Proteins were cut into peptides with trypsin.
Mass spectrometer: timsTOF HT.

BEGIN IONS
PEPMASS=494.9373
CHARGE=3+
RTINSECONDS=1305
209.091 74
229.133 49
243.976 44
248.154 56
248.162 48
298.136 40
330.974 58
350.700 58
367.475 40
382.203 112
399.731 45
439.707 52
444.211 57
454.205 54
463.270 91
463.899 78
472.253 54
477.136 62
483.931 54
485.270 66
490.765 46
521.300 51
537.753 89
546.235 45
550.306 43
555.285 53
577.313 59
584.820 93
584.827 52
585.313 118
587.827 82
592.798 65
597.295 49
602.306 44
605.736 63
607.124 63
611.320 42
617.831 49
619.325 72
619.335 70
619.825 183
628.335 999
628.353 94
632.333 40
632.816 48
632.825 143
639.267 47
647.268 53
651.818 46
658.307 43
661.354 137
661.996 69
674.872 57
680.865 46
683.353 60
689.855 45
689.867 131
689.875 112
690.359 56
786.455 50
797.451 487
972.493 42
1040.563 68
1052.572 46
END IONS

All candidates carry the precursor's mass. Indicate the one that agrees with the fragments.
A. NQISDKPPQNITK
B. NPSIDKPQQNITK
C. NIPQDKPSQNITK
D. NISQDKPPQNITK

D, which is NISQDKPPQNITK. Count the b and y ions that match: 5 for A, 1 for B, 2 for C and 7 for D.

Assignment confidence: 99%
Labelled peaks: 628.34 [y11²⁺] | 797.45 [y7] | 619.83 [y11-NH3²⁺] | 584.82 [y10²⁺] | 463.27 [y8²⁺] | 619.34 [y11-H2O²⁺] | 1040.56 [y9] | 350.70 [y6²⁺] | 444.21 [ISQD internal] | 248.16 [y2] | 298.14 [b3-NH3]